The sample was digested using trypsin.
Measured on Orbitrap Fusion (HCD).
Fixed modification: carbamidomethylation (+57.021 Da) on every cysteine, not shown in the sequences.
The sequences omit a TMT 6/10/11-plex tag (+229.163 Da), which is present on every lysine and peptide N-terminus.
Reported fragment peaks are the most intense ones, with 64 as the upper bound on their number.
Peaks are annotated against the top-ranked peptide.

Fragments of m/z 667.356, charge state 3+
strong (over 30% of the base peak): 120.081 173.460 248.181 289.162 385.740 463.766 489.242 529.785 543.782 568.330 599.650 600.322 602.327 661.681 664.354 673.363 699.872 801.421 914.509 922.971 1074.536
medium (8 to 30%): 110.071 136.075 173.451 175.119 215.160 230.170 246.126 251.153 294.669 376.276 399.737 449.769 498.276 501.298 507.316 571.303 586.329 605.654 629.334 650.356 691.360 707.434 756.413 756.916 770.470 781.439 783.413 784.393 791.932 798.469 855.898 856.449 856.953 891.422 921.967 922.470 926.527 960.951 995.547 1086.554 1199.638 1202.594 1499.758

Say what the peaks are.
175.119 y1+ | 289.162 y2+ | 489.242 y4+ | 602.327 y5+ | 673.363 y6+ | 801.421 y7+ | 914.509 y8+ | 1074.536 y9+ | 1202.594 y10+ | 1499.758 y13+ | 501.298 b2+ | 251.153 b2++ | 294.669 b3++ | 798.469 b5+ | 399.737 b5++ | 926.527 b6+ | 463.766 b6++ | 1086.554 b7+ | 543.782 b7++ | 1199.638 b8+ | 600.322 b8++ | 664.354 b9++ | 699.872 b10++ | 756.413 b11++ | 791.932 b12++ | 856.449 b13++ | 783.413 y7-H2O+ | 784.393 y7-NH3+ | 571.303 b3-NH3+ | 781.439 b5-NH3+ | 691.360 b10-NH3++ | 770.470 a5+ | 661.681 parent-NH3+++ | 230.170 intact tag | 756.916 b11++ iso1 | 856.953 b13++ iso1

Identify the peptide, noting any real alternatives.
RDSPIQCIQAIAENR (99%)

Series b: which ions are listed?
b2, b3, b5, b6, b7, b8, b9, b10, b11, b12 and b13.